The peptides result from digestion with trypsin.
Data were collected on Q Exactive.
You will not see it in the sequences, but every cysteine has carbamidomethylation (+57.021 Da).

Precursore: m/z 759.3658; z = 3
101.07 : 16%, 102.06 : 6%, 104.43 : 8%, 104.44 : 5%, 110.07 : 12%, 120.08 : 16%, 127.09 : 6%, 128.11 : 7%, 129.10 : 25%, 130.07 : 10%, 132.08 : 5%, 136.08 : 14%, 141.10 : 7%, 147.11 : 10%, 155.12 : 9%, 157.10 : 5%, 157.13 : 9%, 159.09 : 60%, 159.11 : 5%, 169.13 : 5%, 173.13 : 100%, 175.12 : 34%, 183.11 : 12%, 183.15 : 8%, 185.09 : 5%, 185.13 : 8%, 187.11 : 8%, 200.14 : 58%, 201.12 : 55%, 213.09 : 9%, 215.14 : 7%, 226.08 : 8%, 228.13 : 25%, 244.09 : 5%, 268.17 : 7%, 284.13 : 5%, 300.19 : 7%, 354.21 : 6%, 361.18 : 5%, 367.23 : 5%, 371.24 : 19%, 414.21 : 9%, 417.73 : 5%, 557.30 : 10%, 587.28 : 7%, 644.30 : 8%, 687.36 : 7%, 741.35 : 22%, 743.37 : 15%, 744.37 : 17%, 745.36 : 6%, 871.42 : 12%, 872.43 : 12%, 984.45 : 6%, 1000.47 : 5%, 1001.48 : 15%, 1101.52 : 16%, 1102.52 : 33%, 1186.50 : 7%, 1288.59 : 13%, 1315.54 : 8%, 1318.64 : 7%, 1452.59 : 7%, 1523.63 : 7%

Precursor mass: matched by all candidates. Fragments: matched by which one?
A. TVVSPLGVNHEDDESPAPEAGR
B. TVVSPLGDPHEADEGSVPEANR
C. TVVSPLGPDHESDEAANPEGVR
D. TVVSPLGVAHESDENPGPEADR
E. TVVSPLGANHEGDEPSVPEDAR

TVVSPLGVAHESDENPGPEADR, choice D.

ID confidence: 0.99
Peak identities: 102.06 = imm E, 110.07 = imm H, 173.13 = a2, 175.12 = y1, 183.11 = b2-18, 201.12 = b2, 268.17 = int. PLG, 284.13 = int. GPE, 300.19 = b3, 361.18 = y3, 367.23 = int. PLGV, 587.28 = y5, 644.30 = y6, 741.35 = y7, 984.45 = y9, 1186.50 = y11, 1315.54 = y12, 1452.59 = y13, 1523.63 = y14
Probable co-eluting peptide: NLWTEQGEGEPVR, charge 2, m/z 757.87; its peaks: 228.13 = b2, 371.24 = y3, 414.21 = b3, 557.30 = y5, 743.37 = y7, 871.42 = y8, 1000.47 = y9, 1101.52 = y10